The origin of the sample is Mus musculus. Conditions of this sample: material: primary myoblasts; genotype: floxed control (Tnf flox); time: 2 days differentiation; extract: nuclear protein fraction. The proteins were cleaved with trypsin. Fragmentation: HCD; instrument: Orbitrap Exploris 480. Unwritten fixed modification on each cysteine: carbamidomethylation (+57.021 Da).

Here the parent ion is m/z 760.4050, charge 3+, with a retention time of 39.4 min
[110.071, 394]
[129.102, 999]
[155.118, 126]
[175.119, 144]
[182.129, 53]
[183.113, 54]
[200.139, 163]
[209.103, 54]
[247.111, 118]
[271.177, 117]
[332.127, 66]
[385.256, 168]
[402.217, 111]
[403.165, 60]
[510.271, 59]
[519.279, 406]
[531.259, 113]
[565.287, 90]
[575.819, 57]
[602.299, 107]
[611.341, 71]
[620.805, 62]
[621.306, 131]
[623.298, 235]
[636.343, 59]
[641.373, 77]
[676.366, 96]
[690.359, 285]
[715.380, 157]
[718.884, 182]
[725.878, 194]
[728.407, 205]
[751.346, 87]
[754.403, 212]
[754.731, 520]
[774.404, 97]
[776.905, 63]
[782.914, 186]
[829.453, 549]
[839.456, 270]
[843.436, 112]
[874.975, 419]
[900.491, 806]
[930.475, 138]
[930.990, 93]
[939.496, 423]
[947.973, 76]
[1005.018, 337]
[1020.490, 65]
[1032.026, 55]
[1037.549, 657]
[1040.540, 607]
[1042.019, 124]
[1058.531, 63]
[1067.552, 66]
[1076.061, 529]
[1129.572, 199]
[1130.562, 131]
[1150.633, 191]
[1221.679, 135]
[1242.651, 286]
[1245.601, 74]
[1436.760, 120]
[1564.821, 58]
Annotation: 175.119 y(1)+; 385.256 y(3)+; 641.373 y(5)+; 728.407 y(6)+; 829.453 y(7)+; 900.491 y(8)+; 1037.549 y(9)+; 519.279 y(9)++; 1150.633 y(10)+; 575.819 y(10)++; 1221.679 y(11)+; 611.341 y(11)++; 1436.760 y(13)+; 718.884 y(13)++; 1564.821 y(14)+; 782.914 y(14)++; 839.456 y(15)++; 874.975 y(16)++; 939.496 y(17)++; 1005.018 y(18)++; 1040.540 y(19)++; 1076.061 y(20)++; 200.139 b(2)+; 271.177 b(3)+; 402.217 b(4)+; 531.259 b(5)+; 602.299 b(6)+; 715.380 b(7)+; 843.436 b(8)+; 930.475 b(9)+; 1058.531 b(10)+; 1129.572 b(11)+; 565.287 b(11)++; 1242.651 b(12)+; 690.359 b(13)++; 725.878 b(14)++; 947.973 b(18)++; 510.271 y(9)-H2O++; 774.404 y(14)-NH3++; 930.990 y(17)-NH3++; 1032.026 y(19)-NH3++; 182.129 b(2)-H2O+; 183.113 b(2)-NH3+; 754.403 precursor-H2O+++; 754.731 precursor-NH3+++; 209.103 HA internal; 332.127 AME internal; 403.165 AAME internal; 110.071 imm. H
Top candidate: KAAMEALQSQALHATSQQPLR (0.99)
Modified residues: none
Elemental formula: C96H163N31O31S
Theoretical neutral mass: 2278.1852 Da
Precursor mass error: +3.5 ppm
Share of listed intensity explained: 81%
Bonds covered: 18 of 20
Protein match: Septin-8 (Septin8, Q8CHH9)
Protein's organism: Mus musculus
Measured neutral mass: 2278.193 Da
Residues whose order the peaks leave open: P19-L20